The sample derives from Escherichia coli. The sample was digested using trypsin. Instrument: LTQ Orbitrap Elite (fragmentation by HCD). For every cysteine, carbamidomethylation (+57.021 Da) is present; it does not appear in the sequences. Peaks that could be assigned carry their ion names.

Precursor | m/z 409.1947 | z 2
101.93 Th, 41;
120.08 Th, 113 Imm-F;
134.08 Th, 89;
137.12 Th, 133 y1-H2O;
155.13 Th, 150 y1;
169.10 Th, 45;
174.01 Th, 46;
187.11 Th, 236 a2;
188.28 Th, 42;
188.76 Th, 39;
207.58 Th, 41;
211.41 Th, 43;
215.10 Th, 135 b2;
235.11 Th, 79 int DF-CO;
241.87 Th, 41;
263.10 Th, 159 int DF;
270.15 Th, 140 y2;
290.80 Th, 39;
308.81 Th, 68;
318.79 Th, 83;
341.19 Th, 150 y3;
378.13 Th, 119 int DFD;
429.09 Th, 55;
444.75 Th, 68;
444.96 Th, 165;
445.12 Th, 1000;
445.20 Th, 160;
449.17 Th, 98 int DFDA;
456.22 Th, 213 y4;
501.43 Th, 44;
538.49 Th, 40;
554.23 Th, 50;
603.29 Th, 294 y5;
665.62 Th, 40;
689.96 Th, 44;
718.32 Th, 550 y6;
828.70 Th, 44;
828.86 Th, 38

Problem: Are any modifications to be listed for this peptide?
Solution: Yes: a heavy SILAC label on K7.

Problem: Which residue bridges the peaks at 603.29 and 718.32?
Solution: The interval measures 115.03 and matches aspartate (D), residue mass 115.03.

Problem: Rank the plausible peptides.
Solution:
#1 VDFDADK(+8) (very strong, 99%)

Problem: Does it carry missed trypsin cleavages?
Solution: No missed sites.

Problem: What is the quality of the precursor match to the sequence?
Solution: Theoretical m/z = 409.1945, thus error = +0.4 ppm.

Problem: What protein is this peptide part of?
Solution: Large ribosomal subunit protein uL1 (rplA, P0A7L2), residues 178 to 184.

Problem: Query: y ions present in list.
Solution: y1, y2, y3, y4, y5 and y6.